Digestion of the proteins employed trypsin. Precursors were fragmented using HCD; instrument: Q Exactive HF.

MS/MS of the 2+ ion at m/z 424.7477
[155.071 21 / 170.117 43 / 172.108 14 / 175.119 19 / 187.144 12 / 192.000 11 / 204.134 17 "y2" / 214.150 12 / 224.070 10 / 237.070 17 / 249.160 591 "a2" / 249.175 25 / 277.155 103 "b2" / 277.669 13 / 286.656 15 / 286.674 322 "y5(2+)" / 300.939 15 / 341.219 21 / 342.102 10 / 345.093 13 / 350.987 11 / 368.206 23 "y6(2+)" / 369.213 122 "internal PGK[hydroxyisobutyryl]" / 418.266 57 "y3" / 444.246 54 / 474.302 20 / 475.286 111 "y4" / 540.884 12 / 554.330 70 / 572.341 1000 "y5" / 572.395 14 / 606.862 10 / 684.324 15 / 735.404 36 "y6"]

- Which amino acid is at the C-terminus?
  Lysine, symbol K.

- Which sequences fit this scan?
  IYPGK[hydroxyisobutyryl]GK
Est. probability: 0.90
Runners-up: nothing close

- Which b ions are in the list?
  b2.